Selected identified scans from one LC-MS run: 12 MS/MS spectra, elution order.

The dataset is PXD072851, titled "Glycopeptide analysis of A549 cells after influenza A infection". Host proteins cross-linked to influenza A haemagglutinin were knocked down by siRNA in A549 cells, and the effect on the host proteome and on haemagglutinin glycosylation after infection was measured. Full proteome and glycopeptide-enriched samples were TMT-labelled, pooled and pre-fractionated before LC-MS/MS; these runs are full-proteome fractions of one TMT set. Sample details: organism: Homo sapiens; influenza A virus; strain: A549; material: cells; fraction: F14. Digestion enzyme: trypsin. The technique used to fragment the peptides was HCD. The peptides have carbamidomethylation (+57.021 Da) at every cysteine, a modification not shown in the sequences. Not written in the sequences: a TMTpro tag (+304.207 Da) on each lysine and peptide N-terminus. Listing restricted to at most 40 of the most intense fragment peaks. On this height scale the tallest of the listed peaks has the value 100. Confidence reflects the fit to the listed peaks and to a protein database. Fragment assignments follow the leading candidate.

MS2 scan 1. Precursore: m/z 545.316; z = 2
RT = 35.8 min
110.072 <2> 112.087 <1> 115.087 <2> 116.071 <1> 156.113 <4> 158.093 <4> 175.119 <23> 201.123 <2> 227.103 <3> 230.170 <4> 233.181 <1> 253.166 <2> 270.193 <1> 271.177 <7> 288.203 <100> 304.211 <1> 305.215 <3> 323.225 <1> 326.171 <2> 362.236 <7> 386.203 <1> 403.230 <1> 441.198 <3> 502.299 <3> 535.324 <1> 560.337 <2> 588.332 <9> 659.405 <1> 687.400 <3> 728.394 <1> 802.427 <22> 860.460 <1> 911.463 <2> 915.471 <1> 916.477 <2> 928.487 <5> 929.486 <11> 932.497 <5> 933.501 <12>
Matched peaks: y1 at 175.119 | y2 at 288.203 | y3 at 403.230 | y4 at 502.299 | y6 at 728.394 | b1 at 362.236 | b3 at 588.332 | b4 at 687.400 | b5 at 802.427 | y1-17 at 158.093 | y2-18 at 270.193 | y2-17 at 271.177 | y3-17 at 386.203 | a3 at 560.337 | a4 at 659.405 | int. PE at 227.103 | int. PEV at 326.171 | int. PEVD at 441.198 | immonium R-17 at 112.087 | cleaved tag at 305.215
Best hit: GPEVDIR
Confidence in the match: high
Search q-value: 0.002; Source protein: Neuroblast differentiation-associated protein AHNAK (AHNAK, Q09666); Taxon: Homo sapiens

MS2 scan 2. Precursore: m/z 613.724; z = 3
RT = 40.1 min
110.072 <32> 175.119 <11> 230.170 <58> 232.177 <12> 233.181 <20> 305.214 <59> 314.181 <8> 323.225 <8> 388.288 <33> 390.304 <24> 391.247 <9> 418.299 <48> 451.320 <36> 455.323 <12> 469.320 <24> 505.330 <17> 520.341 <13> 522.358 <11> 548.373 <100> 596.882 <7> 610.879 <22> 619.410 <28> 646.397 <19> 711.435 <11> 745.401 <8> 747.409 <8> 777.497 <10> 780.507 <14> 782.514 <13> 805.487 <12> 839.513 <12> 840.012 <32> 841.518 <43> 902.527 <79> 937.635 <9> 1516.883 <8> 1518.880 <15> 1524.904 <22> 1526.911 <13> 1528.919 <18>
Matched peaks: y1 at 451.320 | y2 at 548.373 | y3 at 619.410 | y6 at 902.527 | y8(2+) at 711.435 | b1 at 418.299 | b2 at 505.330 | b3 at 937.635 | b3(2+) at 469.320 | b6(2+) at 610.879 | b7(2+) at 646.397 | a1 at 390.304 | int. SK at 520.341 | cleaved tag at 305.214
Best hit: ISKPGEAPK
Confidence in the match: high
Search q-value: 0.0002; Source protein: E3 ubiquitin-protein ligase UBR2 (UBR2, Q8IWV8); Residues: 956-964; Taxon: Homo sapiens

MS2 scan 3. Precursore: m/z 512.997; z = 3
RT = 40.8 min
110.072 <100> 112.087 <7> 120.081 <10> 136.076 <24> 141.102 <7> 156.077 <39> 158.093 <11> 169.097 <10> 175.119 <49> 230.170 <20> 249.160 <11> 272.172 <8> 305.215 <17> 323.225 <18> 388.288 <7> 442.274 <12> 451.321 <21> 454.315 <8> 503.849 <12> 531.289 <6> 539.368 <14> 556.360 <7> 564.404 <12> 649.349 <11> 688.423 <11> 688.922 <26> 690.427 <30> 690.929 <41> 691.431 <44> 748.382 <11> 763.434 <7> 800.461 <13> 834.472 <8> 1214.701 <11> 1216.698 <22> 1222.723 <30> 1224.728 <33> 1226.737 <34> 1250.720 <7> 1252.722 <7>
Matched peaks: y1 at 175.119 | y5 at 531.289 | y8 at 800.461 | b3(2+) at 454.315 | b4(2+) at 503.849 | b5(2+) at 539.368 | y1-17 at 158.093 | immonium R-17 at 112.087 | cleaved tag at 305.215
Best hit: KGLVAVGER
Confidence in the match: fairly high
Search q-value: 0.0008; Source protein: Protein SON (SON, P18583); Residues: 2344-2352; Taxon: Homo sapiens

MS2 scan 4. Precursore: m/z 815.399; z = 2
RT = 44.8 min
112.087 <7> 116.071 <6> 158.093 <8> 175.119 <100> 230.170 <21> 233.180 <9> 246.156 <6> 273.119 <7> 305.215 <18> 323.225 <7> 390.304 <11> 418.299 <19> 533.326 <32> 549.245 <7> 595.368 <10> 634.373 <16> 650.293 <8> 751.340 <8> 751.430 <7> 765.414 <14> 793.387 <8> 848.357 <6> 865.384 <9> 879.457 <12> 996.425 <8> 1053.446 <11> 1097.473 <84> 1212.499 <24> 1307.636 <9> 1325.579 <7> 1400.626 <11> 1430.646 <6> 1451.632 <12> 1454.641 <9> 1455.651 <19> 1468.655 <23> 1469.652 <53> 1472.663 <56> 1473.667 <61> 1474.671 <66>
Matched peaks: y1 at 175.119 | y4 at 549.245 | y5 at 650.293 | y6 at 751.340 | y7 at 865.384 | y8 at 996.425 | y9 at 1097.473 | y10 at 1212.499 | b1 at 418.299 | b2 at 533.326 | b3 at 634.373 | b4 at 765.414 | b5 at 879.457 | y1-17 at 158.093 | y2-17 at 273.119 | y7-17 at 848.357 | a1 at 390.304 | immonium R-17 at 112.087 | cleaved tag at 305.215
Best hit: LDTMNTTCVDR
Confidence in the match: high
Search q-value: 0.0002; Source protein: Nuclear cap-binding protein subunit 1 (NCBP1, Q09161); Residues: 402-412; Taxon: Homo sapiens

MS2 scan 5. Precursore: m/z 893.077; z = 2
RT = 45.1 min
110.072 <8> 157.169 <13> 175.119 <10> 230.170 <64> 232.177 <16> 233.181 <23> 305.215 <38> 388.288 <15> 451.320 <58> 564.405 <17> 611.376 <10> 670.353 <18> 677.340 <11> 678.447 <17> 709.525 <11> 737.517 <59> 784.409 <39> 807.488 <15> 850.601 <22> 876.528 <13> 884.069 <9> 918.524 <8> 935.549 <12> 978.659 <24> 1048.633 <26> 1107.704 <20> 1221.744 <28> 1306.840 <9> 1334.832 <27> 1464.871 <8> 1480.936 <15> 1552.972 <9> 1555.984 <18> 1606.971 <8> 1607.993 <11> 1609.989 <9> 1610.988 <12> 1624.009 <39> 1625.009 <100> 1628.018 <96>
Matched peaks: y1 at 451.320 | y2 at 564.405 | y3 at 678.447 | y4 at 807.488 | y5 at 935.549 | y6 at 1048.633 | b1 at 737.517 | b2 at 850.601 | b3 at 978.659 | b4 at 1107.704 | b5 at 1221.744 | b5(2+) at 611.376 | b6 at 1334.832 | y5-17 at 918.524 | a1 at 709.525 | a6 at 1306.840 | precursor-18(2+) at 884.069 | cleaved tag at 305.215
Best hit: KLQENLK
Confidence in the match: high
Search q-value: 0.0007; Source protein: (E3-independent) E2 ubiquitin-conjugating enzyme (UBE2O, Q9C0C9); Residues: 859-865; Taxon: Homo sapiens

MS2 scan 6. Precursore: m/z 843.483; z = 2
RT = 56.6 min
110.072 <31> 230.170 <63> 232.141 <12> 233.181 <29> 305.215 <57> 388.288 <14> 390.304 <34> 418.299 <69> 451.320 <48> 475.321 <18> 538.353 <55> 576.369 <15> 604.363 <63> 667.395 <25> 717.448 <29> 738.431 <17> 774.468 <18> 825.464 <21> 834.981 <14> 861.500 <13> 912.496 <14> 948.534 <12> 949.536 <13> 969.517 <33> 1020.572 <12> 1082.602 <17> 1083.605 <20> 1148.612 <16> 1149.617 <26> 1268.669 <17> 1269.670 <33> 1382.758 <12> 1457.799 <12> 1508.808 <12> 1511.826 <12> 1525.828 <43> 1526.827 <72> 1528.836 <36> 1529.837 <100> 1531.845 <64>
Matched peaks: y1 at 451.320 | y2 at 538.353 | y3 at 667.395 | y4 at 738.431 | y5 at 825.464 | y6 at 912.496 | y7 at 969.517 | y8 at 1082.602 | y10 at 1268.669 | b1 at 418.299 | b2 at 475.321 | b3 at 604.363 | b4 at 717.448 | b5 at 774.468 | b6 at 861.500 | b7 at 948.534 | b9 at 1148.612 | a1 at 390.304 | a3 at 576.369 | cleaved tag at 305.215 | b7+i at 949.536 | y8+i at 1083.605
Best hit: LGELGSSAESK
Confidence in the match: high
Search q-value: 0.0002; Source protein: Microtubule cross-linking factor 1 (MTCL1, Q9Y4B5); Residues: 1196-1206; Taxon: Homo sapiens

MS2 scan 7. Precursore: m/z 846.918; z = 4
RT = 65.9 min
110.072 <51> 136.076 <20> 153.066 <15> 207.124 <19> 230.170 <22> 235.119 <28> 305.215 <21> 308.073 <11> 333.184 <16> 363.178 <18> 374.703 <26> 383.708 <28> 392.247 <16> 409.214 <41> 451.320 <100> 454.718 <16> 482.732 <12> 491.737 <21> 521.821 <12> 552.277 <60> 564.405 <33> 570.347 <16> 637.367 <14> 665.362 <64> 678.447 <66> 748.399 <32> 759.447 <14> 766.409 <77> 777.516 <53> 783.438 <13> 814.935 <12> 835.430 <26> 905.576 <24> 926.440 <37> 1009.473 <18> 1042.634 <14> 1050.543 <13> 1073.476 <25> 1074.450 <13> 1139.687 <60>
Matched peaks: y1 at 451.320 | y2 at 564.405 | y3 at 678.447 | y4 at 777.516 | y5 at 905.576 | y6 at 1042.634 | y6(2+) at 521.821 | y7 at 1139.687 | y7(2+) at 570.347 | y10(2+) at 759.447 | b1 at 392.247 | b2 at 552.277 | b3 at 665.362 | b4 at 766.409 | b5 at 926.440 | b6 at 1073.476 | b4-18 at 748.399 | b6-64 at 1009.473 | a3 at 637.367 | int. PH-28 at 207.124 | int. PH at 235.119 | int. CM[+15.9949] at 308.073 | int. QPH at 363.178 | immonium H at 110.072 | immonium Y at 136.076 | cleaved tag at 305.215
Best hit: SCLTCM[+15.9949]VNYCEEHLQPHQVNIK
Confidence in the match: high
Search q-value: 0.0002; Source protein: Tripartite motif-containing protein 16 (TRIM16, O95361); Residues: 92-113; Taxon: Homo sapiens

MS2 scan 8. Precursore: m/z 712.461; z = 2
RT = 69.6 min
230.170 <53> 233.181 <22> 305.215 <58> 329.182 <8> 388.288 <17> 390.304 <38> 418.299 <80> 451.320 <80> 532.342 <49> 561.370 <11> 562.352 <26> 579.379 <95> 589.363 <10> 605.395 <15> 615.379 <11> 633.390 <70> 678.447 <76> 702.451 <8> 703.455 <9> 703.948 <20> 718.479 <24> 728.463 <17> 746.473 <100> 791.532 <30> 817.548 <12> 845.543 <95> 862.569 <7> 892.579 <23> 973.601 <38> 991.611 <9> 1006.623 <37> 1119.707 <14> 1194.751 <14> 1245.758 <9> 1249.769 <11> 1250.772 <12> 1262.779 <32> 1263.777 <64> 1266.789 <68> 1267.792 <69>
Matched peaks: y1 at 451.320 | y2 at 579.379 | y3 at 678.447 | y4 at 791.532 | y5 at 892.579 | y6 at 1006.623 | b1 at 418.299 | b2 at 532.342 | b3 at 633.390 | b4 at 746.473 | b5 at 845.543 | b6 at 973.601 | y2-18 at 561.370 | y2-17 at 562.352 | b3-18 at 615.379 | b4-18 at 728.463 | a1 at 390.304 | a3 at 605.395 | a4 at 718.479 | a5 at 817.548 | precursor-18(2+) at 703.455 | precursor-17(2+) at 703.948 | int. NTL at 329.182 | cleaved tag at 305.215
Best hit: LNTLVQK
Confidence in the match: high
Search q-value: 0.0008; Source protein: Transcriptional regulator ATRX (ATRX, P46100); Residues: 11-17; Taxon: Homo sapiens

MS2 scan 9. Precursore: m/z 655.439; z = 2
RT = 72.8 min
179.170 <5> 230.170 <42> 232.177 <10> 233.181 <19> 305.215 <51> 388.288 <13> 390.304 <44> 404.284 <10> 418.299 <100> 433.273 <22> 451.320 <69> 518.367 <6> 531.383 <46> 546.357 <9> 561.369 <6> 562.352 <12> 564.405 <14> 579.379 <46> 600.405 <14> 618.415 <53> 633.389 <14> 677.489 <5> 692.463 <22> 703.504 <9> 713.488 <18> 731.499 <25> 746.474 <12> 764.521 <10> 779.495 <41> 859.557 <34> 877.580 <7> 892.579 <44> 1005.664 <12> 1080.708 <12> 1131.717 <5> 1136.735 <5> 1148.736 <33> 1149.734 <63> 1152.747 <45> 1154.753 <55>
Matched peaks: y1 at 451.320 | y2 at 564.405 | y3 at 677.489 | y6 at 892.579 | b1 at 418.299 | b3 at 562.352 | b4 at 633.389 | b5 at 746.474 | b6 at 859.557 | y4-17 at 731.499 | a1 at 390.304 | cleaved tag at 305.215
Best hit: LSGALIK
Confidence in the match: fairly high
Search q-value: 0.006; Source protein: Alpha-N-acetylgalactosaminide alpha-2,6-sialyltransferase 1 (ST6GALNAC1, Q9NSC7); Residues: 392-398; Taxon: Homo sapiens

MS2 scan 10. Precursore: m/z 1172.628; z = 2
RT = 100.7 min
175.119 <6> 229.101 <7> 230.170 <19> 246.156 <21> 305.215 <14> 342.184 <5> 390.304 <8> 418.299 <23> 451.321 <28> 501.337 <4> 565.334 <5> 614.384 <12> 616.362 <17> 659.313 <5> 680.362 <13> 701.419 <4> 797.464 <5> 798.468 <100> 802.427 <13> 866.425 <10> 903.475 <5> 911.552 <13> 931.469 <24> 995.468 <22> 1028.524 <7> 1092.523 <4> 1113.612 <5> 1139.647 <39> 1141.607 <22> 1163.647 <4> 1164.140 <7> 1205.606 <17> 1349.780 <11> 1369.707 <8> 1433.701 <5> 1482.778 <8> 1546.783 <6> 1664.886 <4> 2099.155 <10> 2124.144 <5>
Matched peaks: y1 at 451.321 | y2 at 614.384 | y3 at 701.419 | y4 at 798.468 | y5 at 911.552 | y7 at 1139.647 | y9 at 1349.780 | y12 at 1664.886 | b1 at 418.299 | b2 at 565.334 | b3 at 680.362 | b5 at 866.425 | b6 at 995.468 | b7 at 1092.523 | b8 at 1205.606 | b10 at 1433.701 | b11 at 1546.783 | b2-64 at 501.337 | b3-64 at 616.362 | b5-64 at 802.427 | b6-64 at 931.469 | b7-64 at 1028.524 | b8-64 at 1141.607 | b10-64 at 1369.707 | b11-64 at 1482.778 | a1 at 390.304 | int. PM at 229.101 | int. LPM at 342.184 | cleaved tag at 305.215
Best hit: LM[+15.9949]DGEEPLPMLPSYK
Confidence in the match: high
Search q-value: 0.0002; Source protein: DNA topoisomerase 2-alpha (TOP2A, P11388); Residues: 879-893; Taxon: Homo sapiens

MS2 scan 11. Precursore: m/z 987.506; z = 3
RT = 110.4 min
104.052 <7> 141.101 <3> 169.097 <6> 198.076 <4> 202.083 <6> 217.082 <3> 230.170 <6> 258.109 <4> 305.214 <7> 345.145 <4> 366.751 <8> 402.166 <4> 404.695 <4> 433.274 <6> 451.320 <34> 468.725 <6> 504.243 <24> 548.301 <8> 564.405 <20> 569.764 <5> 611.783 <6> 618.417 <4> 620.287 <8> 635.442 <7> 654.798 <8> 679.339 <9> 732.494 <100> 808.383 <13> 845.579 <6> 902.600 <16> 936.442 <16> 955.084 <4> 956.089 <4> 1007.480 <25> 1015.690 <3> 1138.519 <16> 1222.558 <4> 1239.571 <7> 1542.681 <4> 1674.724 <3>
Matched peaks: y1 at 451.320 | y2 at 564.405 | y3 at 635.442 | y4 at 732.494 | y4(2+) at 366.751 | y5 at 845.579 | y6 at 902.600 | y7 at 1015.690 | b1 at 433.274 | b2 at 548.301 | b3 at 679.339 | b4 at 808.383 | b5 at 936.442 | b6 at 1007.480 | b7 at 1138.519 | b8 at 1239.571 | b11 at 1542.681 | y3-17 at 618.417 | int. PA-28 at 141.101 | int. PA at 169.097 | int. NS at 202.083 | int. SE at 217.082 | int. EQ at 258.109 | immonium M at 104.052 | cleaved tag at 305.214
Best hit: QDMEQAMTSSEMANSLGLPALK
Confidence in the match: high
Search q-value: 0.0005; Source protein: ADP-ribosylation factor-like protein 1 (ARL1, P40616); Residues: 128-149; Taxon: Homo sapiens

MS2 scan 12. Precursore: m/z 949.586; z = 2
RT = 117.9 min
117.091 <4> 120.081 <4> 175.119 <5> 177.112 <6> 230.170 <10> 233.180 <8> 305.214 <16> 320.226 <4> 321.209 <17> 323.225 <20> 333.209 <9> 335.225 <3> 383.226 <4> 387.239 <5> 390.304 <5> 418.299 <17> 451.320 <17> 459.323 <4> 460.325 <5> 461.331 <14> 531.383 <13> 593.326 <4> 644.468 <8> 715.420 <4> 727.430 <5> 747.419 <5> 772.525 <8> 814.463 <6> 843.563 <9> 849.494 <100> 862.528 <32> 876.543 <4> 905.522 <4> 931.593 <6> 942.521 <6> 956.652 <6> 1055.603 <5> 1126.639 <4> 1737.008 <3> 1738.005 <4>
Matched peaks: y1 at 451.320 | y3 at 727.430 | y4 at 814.463 | y5 at 942.521 | y6 at 1055.603 | y7 at 1126.639 | b1 at 418.299 | b2 at 531.383 | b3 at 644.468 | b4 at 772.525 | b5 at 843.563 | b6 at 956.652 | a1 at 390.304 | immonium F at 120.081 | cleaved tag at 305.214
Best hit: LLLQAIQSFEK
Confidence in the match: high
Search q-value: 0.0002; Source protein: Inhibitor of nuclear factor kappa-B kinase subunit beta (IKBKB, O14920); Residues: 593-603; Taxon: Homo sapiens